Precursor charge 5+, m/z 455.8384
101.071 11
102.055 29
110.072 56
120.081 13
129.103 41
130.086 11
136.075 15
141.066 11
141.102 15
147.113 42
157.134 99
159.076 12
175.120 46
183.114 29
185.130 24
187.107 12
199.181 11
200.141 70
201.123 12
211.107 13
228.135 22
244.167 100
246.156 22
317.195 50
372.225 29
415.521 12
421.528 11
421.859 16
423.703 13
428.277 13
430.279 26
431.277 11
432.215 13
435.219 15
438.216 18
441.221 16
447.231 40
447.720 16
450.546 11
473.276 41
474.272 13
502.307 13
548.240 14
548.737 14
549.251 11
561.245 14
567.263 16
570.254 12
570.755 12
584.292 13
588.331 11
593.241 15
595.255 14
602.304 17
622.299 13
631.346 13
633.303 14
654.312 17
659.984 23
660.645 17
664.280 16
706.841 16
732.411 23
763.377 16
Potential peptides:
- ALLNNSHLFHQMHTEAQKR, 0.99
Molecular formula: C98H155N33O28S
Precursor mass error: +5.1 ppm
Share of listed intensity explained: 29%
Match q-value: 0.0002
From protein: Dihydrolipoyl dehydrogenase, mitochondrial (LPD1, P09624)
Residues: 75-93
Measured neutral mass: 2274.156 Da
Fragment ions:
immonium Q: 101.071
immonium E: 102.055
immonium H: 110.072
immonium F: 120.081
a_2: 157.134
y_1: 175.120
b_2: 185.130
y_3: 431.277
y_4: 502.307
y_5: 631.346
y_10 2+: 633.303
y_16 3+: 659.984
y_11 2+: 706.841
y_6: 732.411
y_12 2+: 763.377

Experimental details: Organism(s): Saccharomyces cerevisiae. Sample details: material: mitochondria; genotype: fmp40 deletion; method: Orbitrap Exploris 480, DDA positive mode. The digesting enzyme was trypsin. MS2 fragmentation method: HCD.